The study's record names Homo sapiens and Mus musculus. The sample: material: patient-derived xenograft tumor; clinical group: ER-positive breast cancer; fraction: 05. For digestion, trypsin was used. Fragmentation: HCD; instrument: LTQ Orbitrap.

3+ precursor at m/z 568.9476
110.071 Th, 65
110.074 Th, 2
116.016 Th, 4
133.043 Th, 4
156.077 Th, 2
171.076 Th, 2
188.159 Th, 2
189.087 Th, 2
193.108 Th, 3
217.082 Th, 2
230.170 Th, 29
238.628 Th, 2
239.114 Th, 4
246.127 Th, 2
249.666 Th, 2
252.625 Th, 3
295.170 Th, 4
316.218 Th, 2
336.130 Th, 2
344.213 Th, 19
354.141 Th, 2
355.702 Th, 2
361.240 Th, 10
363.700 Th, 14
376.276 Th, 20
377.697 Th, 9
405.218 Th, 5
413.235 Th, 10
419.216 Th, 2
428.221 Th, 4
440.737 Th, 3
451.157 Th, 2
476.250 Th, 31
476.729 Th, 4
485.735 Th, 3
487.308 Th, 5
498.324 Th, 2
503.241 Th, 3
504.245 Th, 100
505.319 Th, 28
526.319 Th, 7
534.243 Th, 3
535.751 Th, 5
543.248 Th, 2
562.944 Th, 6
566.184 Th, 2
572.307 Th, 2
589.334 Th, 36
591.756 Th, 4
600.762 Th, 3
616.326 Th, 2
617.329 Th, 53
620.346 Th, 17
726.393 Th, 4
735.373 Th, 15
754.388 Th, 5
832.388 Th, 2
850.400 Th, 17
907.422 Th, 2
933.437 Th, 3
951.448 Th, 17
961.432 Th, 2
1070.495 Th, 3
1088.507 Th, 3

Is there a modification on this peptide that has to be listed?
Yes, the peptide is modified: a TMT 6/10/11-plex tag on the N-terminus, carbamidomethylation on C2 and a TMT 6/10/11-plex tag on K10.

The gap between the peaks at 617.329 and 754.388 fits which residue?
With a residue mass of 137.059, histidine (H) matches the gap of 137.059.

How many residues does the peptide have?
It has 10 residues.

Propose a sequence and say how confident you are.
[TMT6plex]-NC[Carbamidomethyl]IHTDDDEK[TMT6plex]
Probability correct: 0.99

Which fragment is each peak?
376.276 → y1
505.319 → y2
620.346 → y3
735.373 → y4
850.400 → y5
951.448 → y6
1088.507 → y7
344.213 → b1
504.245 → b2
617.329 → b3
754.388 → b4
377.697 → b4++
428.221 → b5++
485.735 → b6++
543.248 → b7++
600.762 → b8++
487.308 → y2-H2O
832.388 → y5-H2O
933.437 → y6-H2O
1070.495 → y7-H2O
535.751 → y7-H2O++
419.216 → b5-H2O++
476.729 → b6-H2O++
534.243 → b7-H2O++
591.756 → b8-H2O++
316.218 → a1
476.250 → a2
589.334 → a3
726.393 → a4
562.944 → parent-H2O+++
189.087 → int. TD-CO
217.082 → int. TD
239.114 → int. HT
336.130 → int. HTD-H2O
354.141 → int. HTD
110.071 → imm(H)
133.043 → imm(C(cam))
230.170 → tag ion

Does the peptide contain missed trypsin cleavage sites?
There are none.

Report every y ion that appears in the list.
y1, y2, y3, y4, y5, y6 and y7.

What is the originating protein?
Sulfide:quinone oxidoreductase, mitochondrial (SQOR, Q9Y6N5, Homo sapiens), residues 126 to 135.